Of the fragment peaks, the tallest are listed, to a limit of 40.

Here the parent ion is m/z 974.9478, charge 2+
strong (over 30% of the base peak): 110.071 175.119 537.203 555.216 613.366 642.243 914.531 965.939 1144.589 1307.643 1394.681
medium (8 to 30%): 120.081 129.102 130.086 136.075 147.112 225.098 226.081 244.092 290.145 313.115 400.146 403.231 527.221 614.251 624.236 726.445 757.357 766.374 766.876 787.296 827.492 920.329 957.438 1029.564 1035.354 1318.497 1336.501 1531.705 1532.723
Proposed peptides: {"(fo)-SQSSHSYDDSTLPLIDR": "highly likely, 90%"}
PTMs: formylation on the N-terminus | Monoisotopic mass: 1947.8810 Da | Cleavages seen: 13 of 16 | Source protein: Catenin delta-1 (CTNND1, O60716) | Protein's organism: Homo sapiens | Stretches of unproven order: S1-Q2, P13-L14
Assigned peaks: 110.071 immonium H, 136.075 immonium Y, 175.119 y1, 225.098 internal-SH, 226.081 b2-H2O, 244.092 b2, 290.145 y2, 313.115 b3-H2O, 400.146 b4-H2O, 403.231 y3, 527.221 a5, 537.203 b5-H2O, 555.216 b5, 613.366 y5, 614.251 a6, 624.236 b6-H2O, 642.243 b6, 726.445 y6, 757.357 y13-H2O++, 766.374 y13++, 766.876 y13++ 13C, 787.296 b7-H2O, 827.492 y7, 914.531 y8, 920.329 b8, 965.939 parent-H2O++, 1029.564 y9, 1035.354 b9, 1144.589 y10, 1307.643 y11, 1318.497 b12-H2O, 1394.681 y12

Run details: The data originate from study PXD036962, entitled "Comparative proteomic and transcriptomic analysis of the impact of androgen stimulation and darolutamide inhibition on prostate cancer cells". This one is from Homo sapiens. Sample conditions: strain: VCaP; material: prostate cancer cell line. Proteolysis: trypsin. Data were collected with HCD fragmentation on Q Exactive Plus.